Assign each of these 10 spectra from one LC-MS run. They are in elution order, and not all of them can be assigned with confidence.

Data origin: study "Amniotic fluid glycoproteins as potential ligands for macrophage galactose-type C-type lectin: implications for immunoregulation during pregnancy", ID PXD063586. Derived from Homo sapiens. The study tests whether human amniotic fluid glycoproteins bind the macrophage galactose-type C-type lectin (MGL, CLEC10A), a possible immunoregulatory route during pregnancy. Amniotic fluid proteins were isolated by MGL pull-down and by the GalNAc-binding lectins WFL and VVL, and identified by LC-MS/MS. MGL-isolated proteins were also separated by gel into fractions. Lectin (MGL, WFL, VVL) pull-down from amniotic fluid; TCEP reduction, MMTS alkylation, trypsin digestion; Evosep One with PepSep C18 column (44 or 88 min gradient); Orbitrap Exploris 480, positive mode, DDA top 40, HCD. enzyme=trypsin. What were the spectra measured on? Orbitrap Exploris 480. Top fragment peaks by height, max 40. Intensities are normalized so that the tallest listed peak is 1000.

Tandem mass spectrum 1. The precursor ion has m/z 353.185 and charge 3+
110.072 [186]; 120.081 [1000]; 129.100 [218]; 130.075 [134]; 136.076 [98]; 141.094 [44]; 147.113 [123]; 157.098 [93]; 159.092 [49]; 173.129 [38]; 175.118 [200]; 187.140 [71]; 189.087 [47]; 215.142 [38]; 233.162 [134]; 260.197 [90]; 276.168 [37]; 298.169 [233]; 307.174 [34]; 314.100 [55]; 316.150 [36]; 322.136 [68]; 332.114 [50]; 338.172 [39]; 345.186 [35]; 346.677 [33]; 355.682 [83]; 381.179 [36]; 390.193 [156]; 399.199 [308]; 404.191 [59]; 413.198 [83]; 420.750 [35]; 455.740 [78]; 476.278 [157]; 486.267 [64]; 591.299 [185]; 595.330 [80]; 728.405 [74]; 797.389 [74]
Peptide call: no peptide assigned

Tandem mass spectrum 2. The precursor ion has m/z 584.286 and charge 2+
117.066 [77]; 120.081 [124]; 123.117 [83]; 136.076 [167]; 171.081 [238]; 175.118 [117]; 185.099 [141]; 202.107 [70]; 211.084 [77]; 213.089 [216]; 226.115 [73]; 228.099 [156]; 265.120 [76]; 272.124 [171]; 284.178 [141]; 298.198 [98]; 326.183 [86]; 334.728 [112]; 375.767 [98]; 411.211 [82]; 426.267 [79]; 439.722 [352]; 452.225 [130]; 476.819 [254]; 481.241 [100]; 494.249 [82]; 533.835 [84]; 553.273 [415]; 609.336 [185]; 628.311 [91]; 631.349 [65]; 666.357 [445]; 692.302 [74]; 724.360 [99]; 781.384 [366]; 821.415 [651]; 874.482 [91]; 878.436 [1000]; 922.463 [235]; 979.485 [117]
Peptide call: not identified

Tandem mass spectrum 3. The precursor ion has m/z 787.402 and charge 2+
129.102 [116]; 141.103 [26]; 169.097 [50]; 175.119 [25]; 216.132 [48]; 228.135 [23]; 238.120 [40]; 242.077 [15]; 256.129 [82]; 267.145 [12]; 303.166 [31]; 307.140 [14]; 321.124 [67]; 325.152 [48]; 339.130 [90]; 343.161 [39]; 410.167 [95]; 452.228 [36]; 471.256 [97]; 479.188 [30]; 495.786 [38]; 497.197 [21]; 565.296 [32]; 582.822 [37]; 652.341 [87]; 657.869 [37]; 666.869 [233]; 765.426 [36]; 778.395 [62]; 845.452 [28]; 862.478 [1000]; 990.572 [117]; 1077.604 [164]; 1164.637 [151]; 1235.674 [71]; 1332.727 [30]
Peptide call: GD(-h2o)SPASSKPISINYR
Certainty: possible, 50%
Lower-ranked matches: GDS(-h2o)PASSKPISINYR (possible, 40%)
The site of the modification is ambiguous.
What each peak is under the best match: 862.478 = y7, 666.869 = y12++, 1077.604 = y9, 1164.637 = y10, 990.572 = y8, 471.256 = PASSK internal, 410.167 = b5, 339.130 = b4, 652.341 = y5, 256.129 = SPA internal, 1235.674 = y11, 778.395 = parent-H2O++, 169.097 = PA internal, 216.132 = SK internal, 238.120 = SPA-H2O internal, 343.161 = SPAS internal, 495.786 = y8++, 582.822 = y10++, 452.228 = y3, 765.426 = y6, 303.166 = SSK internal, 479.188 = b6-H2O, 1332.727 = y12, 845.452 = y7-NH3, 141.103 = PA-CO internal, 175.119 = y1, 228.135 = IN internal, 497.197 = b6, 242.077 = b3

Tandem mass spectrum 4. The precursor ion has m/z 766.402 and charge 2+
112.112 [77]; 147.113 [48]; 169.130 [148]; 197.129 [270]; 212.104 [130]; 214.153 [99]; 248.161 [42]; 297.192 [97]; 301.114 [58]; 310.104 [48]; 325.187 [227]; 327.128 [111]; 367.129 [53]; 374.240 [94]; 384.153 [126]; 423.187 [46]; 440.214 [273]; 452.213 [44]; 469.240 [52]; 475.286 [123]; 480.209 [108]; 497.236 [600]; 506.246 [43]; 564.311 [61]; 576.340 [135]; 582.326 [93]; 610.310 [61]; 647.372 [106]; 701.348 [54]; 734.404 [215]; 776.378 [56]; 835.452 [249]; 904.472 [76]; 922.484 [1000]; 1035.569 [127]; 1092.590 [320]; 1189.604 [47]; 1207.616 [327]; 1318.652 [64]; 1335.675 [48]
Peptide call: (+26)-IGQDGISTSATTNLK
Certainty: probable, 85%
Lower-ranked matches: other (unlikely, 15%)
What each peak is: 922.484 = y9, 497.236 = b5, 1207.616 = y12, 1092.590 = y11, 440.214 = b4, 197.129 = b2, 835.452 = y8, 325.187 = b3, 734.404 = y7, 576.340 = y5, 1035.569 = y10, 475.286 = y4, 480.209 = b5-NH3, 647.372 = y6, 297.192 = a3, 374.240 = y3, 112.112 = a1, 904.472 = y9-H2O, 1318.652 = y13-NH3, 301.114 = GQD internal, 469.240 = a5, 147.113 = y1, 1335.675 = y13, 1189.604 = y12-H2O, 423.187 = b4-NH3

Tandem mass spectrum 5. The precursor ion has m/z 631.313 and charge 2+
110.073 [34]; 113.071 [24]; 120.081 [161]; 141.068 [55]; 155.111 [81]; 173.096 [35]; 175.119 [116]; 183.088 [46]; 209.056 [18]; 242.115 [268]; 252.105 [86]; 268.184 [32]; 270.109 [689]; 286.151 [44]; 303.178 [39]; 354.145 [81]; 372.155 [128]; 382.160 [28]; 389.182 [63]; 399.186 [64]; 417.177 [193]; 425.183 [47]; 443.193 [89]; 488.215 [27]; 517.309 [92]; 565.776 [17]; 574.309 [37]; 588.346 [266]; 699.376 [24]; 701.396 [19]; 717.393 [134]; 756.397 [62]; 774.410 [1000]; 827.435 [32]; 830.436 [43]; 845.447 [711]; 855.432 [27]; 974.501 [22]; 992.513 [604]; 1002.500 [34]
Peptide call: (+26)-ENFAGEATLQR
Certainty: probable, 90%
What each peak is: 774.410 = y7, 845.447 = y8, 270.109 = b2, 992.513 = y9, 242.115 = a2, 588.346 = y5, 417.177 = b3, 120.081 = Imm-F, 717.393 = y6, 175.119 = y1, 517.309 = y4, 389.182 = a3, 756.397 = y7-H2O, 286.151 = y2-NH3, 303.178 = y2, 827.435 = y8-H2O, 488.215 = b4, 699.376 = y6-H2O, 974.501 = y9-H2O

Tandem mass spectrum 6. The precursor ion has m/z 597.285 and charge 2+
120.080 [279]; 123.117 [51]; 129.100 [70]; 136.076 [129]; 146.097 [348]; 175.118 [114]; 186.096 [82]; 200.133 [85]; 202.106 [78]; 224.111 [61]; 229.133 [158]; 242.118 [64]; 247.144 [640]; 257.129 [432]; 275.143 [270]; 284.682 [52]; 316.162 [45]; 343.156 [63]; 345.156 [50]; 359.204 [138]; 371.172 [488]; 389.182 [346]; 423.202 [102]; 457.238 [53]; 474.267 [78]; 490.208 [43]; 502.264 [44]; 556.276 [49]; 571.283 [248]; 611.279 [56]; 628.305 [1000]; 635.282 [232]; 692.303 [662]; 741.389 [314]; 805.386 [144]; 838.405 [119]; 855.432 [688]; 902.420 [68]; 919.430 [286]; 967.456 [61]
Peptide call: (+26)-FTNIGPDTM(ox)R
Certainty: probable, 85%
Lower-ranked matches: other (unlikely, 15%)
What each peak is: 628.305 = y6-CH4SO, 855.432 = y8-CH4SO, 692.303 = y6, 247.144 = a2, 371.172 = b3-H2O, 257.129 = b2-H2O, 146.097 = a1, 389.182 = b3, 741.389 = y7-CH4SO, 919.430 = y8, 120.080 = Imm-F, 571.283 = y5-CH4SO, 635.282 = y5, 805.386 = y7, 359.204 = y3-CH4SO, 175.118 = y1, 423.202 = y3, 502.264 = b4

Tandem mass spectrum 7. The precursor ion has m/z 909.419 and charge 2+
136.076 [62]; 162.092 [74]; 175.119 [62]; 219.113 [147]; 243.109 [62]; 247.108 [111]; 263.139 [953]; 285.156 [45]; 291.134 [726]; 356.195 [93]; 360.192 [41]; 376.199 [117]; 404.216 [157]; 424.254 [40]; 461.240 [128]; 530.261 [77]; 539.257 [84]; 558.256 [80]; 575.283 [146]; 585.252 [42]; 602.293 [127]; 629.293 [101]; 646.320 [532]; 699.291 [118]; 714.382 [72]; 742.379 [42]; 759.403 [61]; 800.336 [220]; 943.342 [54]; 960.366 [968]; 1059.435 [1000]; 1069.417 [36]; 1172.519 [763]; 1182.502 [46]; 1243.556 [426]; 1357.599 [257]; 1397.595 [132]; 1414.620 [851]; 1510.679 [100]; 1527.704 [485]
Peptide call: (+26)-TYLGNALVC(cam)TC(cam)YGGSR
Certainty: possible, 50%
Lower-ranked matches: other (possible, 50%)
What each peak is: 1059.435 = y9, 960.366 = y8, 263.139 = a2, 1414.620 = y13, 1172.519 = y10, 291.134 = b2, 646.320 = b6, 1527.704 = y14, 1243.556 = y11, 1357.599 = y12, 800.336 = y7, 404.216 = b3, 575.283 = b5, 1397.595 = y13-NH3, 461.240 = b4, 699.291 = y6, 629.293 = b6-NH3, 1510.679 = y14-NH3, 356.195 = LGNA internal, 539.257 = y5, 558.256 = b5-NH3, 175.119 = y1, 243.109 = GNA internal, 136.076 = Imm-Y, 759.403 = b7, 943.342 = y8-NH3, 285.156 = LGN internal, 742.379 = b7-NH3

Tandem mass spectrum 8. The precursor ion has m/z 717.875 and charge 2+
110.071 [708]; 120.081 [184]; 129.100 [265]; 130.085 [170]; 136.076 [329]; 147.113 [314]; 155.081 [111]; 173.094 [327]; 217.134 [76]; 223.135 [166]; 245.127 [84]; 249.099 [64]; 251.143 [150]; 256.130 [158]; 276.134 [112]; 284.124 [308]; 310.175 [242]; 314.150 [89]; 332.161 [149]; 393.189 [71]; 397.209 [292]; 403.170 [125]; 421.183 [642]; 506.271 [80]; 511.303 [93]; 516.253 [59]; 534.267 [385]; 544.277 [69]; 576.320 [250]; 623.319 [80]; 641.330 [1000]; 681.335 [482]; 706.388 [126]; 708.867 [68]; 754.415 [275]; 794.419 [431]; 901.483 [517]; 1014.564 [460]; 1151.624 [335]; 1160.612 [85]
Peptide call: (+26)-EQHLFLPFSYK
Certainty: probable, 90%
What each peak is: 641.330 = y5, 110.071 = Imm-H, 421.183 = b3, 901.483 = y7, 681.335 = b5, 1014.564 = y8, 794.419 = b6, 534.267 = b4, 1151.624 = y9, 136.076 = Imm-Y, 147.113 = y1, 284.124 = b2, 397.209 = y3, 754.415 = y6, 576.320 = y9++, 310.175 = y2, 120.081 = Imm-F, 130.085 = y1-NH3, 256.130 = a2, 332.161 = PFS internal, 403.170 = b3-H2O, 511.303 = HLFL internal, 314.150 = PFS-H2O internal, 245.127 = PF internal, 506.271 = a4, 623.319 = y5-H2O, 217.134 = PF-CO internal, 393.189 = a3, 544.277 = y4, 708.867 = parent-H2O++, 516.253 = b4-H2O

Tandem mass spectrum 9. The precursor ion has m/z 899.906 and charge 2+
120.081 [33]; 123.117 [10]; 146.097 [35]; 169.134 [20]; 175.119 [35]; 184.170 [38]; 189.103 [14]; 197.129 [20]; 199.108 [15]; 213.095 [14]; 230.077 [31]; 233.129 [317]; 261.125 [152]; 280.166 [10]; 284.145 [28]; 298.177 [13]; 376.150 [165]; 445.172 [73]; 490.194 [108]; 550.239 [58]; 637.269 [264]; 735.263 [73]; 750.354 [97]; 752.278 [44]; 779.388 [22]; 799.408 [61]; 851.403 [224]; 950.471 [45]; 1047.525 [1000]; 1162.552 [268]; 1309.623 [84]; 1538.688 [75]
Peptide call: (+26)-SFDNFDPVTLSSC(cam)QR
Certainty: likely, 75%
Lower-ranked matches: other (unlikely, 25%)
What each peak is: 1047.525 = y9, 233.129 = a2, 1162.552 = b10, 637.269 = b5, 851.403 = y7, 376.150 = b3, 261.125 = b2, 490.194 = b4, 750.354 = y6, 1309.623 = y11, 1538.688 = y13, 735.263 = b6-NH3, 550.239 = y4, 950.471 = y8, 175.119 = y1, 120.081 = Imm-F, 230.077 = DN internal, 197.129 = PV internal, 169.134 = PV-CO internal, 298.177 = PVT internal, 280.166 = PVT-H2O internal

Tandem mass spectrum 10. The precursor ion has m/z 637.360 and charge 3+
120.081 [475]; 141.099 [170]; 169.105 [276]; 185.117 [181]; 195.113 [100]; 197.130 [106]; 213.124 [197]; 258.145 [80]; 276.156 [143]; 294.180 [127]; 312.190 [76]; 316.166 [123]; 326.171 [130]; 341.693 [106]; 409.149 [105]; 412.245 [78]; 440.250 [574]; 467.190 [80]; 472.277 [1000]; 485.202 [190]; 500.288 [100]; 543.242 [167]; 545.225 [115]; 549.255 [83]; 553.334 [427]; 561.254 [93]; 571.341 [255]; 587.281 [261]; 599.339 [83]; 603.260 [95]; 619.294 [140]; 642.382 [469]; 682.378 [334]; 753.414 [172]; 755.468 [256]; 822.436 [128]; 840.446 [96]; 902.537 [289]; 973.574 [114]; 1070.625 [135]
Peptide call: (+26)-VSVQLEASPAFLAVPVEK
Certainty: probable, 90%
What each peak is: 472.277 = y4, 440.250 = b4, 120.081 = Imm-F, 642.382 = y6, 553.334 = b5, 682.378 = b6, 902.537 = y8, 755.468 = y7, 571.341 = y5, 213.124 = b2, 753.414 = b7, 276.156 = y2, 1070.625 = y10, 326.171 = PVE internal, 822.436 = b8-H2O, 294.180 = b3-H2O, 316.166 = PAF internal, 973.574 = y9, 197.130 = VP internal, 195.113 = b2-H2O, 500.288 = PAFLA internal, 840.446 = b8, 258.145 = y2-H2O, 312.190 = b3